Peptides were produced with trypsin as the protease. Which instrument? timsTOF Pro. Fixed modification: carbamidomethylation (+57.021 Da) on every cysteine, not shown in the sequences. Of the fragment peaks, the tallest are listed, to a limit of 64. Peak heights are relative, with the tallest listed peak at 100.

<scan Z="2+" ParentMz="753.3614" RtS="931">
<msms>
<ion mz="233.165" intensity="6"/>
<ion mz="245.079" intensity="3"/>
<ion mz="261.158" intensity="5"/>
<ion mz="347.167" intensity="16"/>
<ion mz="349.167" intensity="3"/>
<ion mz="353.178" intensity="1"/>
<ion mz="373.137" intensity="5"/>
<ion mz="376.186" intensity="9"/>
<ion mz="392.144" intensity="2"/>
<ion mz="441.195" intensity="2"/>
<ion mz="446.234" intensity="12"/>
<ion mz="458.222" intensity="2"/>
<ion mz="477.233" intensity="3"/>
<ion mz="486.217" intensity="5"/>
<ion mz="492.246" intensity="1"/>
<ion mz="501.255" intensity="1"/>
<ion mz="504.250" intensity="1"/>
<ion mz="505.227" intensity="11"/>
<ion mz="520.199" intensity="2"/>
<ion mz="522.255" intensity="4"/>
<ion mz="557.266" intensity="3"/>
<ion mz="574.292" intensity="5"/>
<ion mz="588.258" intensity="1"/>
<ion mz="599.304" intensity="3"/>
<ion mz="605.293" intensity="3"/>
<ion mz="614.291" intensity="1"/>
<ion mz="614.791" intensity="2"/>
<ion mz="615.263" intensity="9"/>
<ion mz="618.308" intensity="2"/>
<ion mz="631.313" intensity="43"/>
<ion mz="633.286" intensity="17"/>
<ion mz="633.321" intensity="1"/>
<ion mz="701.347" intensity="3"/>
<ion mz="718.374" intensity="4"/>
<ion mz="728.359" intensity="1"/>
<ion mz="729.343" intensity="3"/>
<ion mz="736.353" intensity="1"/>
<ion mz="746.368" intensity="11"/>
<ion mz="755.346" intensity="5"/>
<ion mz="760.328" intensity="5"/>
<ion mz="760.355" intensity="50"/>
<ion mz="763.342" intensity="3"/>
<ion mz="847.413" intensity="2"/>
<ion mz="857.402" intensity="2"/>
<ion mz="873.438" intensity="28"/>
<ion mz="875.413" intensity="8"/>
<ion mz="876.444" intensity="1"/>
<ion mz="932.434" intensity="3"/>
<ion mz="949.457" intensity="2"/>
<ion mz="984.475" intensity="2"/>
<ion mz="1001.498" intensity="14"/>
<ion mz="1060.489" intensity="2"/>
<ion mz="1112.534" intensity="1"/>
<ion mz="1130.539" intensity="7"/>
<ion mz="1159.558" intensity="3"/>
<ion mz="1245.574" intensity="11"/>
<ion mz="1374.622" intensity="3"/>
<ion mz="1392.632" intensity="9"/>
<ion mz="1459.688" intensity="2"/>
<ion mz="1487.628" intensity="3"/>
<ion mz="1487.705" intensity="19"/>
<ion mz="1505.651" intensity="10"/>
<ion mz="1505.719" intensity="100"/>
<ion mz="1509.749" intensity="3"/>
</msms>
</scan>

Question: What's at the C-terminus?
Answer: Arginine (R).

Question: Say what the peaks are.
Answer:
233.17 a2
261.16 b2
347.17 y3
373.14 DEQ internal
376.19 b3
392.14 FDE internal
446.23 y4
477.23 a4
486.22 DEQL internal
492.25 y9-H2O^2
501.26 y9^2
505.23 b4
520.20 FDEQ internal
557.27 y5-NH3
574.29 y5
605.29 a5
614.29 y6-NH3
631.31 y6
633.29 b5
718.37 a6
728.36 b6-H2O
729.34 b6-NH3
746.37 b6
760.36 y7
847.41 a7
857.40 b7-H2O
873.44 y8
875.41 b7
932.43 b8
984.48 y9-NH3
1001.50 y9
1060.49 b9
1112.53 y10-H2O
1130.54 y10
1159.56 b10
1245.57 y11
1374.62 y12-H2O
1392.63 y12
1505.72 precursor

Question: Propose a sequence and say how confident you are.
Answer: LFDEQLEGQVGDR - confident

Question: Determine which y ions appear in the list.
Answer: y3, y4, y5, y6, y7, y8, y9, y10, y11 and y12.

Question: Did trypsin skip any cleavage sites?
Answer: No missed sites.

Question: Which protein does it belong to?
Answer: RND efflux system, outer membrane lipoprotein, NodT family (Amuc_2043, B2UP82), residues 205 to 217.